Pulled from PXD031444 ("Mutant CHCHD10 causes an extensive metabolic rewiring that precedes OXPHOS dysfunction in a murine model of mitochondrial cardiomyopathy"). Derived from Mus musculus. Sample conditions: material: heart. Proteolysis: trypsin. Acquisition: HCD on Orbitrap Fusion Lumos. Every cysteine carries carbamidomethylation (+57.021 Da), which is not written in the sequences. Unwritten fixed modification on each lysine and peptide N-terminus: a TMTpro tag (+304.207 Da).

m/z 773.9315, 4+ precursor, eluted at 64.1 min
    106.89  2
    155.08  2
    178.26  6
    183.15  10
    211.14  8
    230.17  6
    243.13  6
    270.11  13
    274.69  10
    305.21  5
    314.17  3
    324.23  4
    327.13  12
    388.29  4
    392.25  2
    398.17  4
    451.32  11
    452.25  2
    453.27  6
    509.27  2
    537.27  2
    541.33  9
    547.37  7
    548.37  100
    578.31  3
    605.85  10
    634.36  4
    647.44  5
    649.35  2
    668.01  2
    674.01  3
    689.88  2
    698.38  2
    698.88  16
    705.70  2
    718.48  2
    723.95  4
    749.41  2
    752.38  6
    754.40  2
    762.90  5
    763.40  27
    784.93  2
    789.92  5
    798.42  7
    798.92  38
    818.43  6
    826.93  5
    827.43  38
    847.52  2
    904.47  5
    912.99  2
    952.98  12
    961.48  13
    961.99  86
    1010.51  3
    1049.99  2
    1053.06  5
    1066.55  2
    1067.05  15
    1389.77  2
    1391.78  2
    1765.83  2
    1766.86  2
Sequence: SGEAKEGEEAGPGDPLLEAVPK (confidence 99%)
PTMs: only the fixed ones; Theoretical neutral mass: 3091.6859 Da; Error: +3.6 ppm; Matched intensity: 82%; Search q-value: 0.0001; Order not fixed by the main ion series: G2-E3, P12-G13
Identified fragments:
- y2, 548.37
- b14(2+), 961.99
- b11(2+), 827.43
- b10(2+), 798.92
- b9(2+), 763.40
- b8(2+), 698.88
- b16(2+), 1067.05
- int(PGD), 270.11
- b14-18(2+), 952.98
- int(GPGD), 327.13
- y1, 451.32
- y2(2+), 274.69
- int(PL-28), 183.15
- b6(2+), 605.85
- b5(2+), 541.33
- int(PL), 211.14
- int(LE), 243.13
- int(PLLE), 453.27
- b11-18(2+), 818.43
- y3, 647.44
- tag ion, 305.21
- b10-18(2+), 789.92
- b13(2+), 904.47
- y3(2+), 324.23
- b7(2+), 634.36
- b15(2+), 1010.51
- int(LEA), 314.17
- b3, 578.31
- b9-18(2+), 754.40
- b4, 649.35
- y4, 718.48
- y5, 847.52
- b1, 392.25
- int(GP), 155.08
- b8-18(2+), 689.88